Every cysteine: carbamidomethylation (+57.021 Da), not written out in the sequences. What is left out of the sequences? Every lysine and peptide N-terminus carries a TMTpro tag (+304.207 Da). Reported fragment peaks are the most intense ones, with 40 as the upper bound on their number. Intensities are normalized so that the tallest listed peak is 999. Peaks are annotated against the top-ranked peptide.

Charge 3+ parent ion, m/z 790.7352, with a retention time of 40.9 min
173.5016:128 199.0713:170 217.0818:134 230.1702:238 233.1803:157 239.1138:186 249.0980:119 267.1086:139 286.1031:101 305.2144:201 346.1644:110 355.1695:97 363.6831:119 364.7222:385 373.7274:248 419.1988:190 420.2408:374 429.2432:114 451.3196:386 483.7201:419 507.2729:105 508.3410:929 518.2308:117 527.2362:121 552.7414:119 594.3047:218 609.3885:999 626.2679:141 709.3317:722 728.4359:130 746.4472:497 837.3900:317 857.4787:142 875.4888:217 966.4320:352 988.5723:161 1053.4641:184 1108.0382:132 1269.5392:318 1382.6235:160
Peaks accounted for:
ion	m/z
y1 +K	451.3196
y2 +G	508.3410
y3 +T	609.3885
y4 +H	746.4472
y4²⁺	373.7274
y5 +E	875.4888
y6 +L	988.5723
b1 +D	420.2408
b2 +S	507.2729
b3 +S	594.3047
b4 +D	709.3317
b5 +Q	837.3900
b6 +E	966.4320
b7 +S	1053.4641
b9 +SE	1269.5392
b10 +L	1382.6235
y4-H2O	728.4359
y4-H2O²⁺	364.7222
y5-H2O	857.4787
y5-H2O²⁺	429.2432
int(ES-H2O)	199.0713
int(ES)	217.0818
int(HT)	239.1138
int(EH-H2O)	249.0980
int(EH)	267.1086
cleaved tag	305.2144
Peptide call: DSSDQESSELLEHTGK (high, 99%)
Elemental formula: C86[13C]14H162N22[15N]4O39
Calculated mass: 2369.1844 Da
Mass error: -0.2 ppm
Matched intensity: 78%
Cleavages seen: 14 of 15
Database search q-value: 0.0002
Protein match: von Willebrand factor A domain containing 5B1 (Vwa5b1, D3ZP60)
Species: Rattus norvegicus

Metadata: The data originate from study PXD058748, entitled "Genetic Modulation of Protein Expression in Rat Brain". The analysed material came from Rattus norvegicus. Digested with trypsin. Recorded with HCD fragmentation (instrument: Orbitrap Fusion).